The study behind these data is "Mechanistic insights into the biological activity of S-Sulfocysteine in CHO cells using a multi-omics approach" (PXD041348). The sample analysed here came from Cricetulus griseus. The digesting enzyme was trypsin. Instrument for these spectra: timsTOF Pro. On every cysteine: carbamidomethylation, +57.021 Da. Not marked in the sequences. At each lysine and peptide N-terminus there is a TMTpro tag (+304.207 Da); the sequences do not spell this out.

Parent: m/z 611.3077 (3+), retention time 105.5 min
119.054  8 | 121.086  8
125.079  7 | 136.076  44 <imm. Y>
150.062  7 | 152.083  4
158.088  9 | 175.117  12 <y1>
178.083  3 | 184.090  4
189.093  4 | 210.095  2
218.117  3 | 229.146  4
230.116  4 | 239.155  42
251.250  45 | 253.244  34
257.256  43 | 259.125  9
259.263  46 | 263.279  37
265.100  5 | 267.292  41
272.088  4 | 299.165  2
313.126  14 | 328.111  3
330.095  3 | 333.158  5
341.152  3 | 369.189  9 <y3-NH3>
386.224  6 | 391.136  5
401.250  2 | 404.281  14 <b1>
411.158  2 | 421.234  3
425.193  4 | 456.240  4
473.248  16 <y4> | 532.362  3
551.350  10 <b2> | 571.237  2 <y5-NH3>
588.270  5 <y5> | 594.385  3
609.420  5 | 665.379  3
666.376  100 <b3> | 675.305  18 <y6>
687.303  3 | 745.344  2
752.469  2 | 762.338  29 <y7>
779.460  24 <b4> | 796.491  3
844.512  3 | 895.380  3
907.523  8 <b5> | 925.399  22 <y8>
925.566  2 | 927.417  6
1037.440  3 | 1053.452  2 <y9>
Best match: VFDLQYSSDSPNR (0.99)
Formula: C74[13C]7H123N19[15N]2O27 | Calculated monoisotopic mass: 1830.9073 Da | Explained intensity: 41% | Bonds covered: 10 of 12 | From protein: Condensin complex subunit 2 (Ncaph, A0A9J7JTW2) | Protein positions: 73-85 | Organism: Cricetulus griseus | Neutral mass: 1830.901 Da | Stretches of unproven order: S10-N12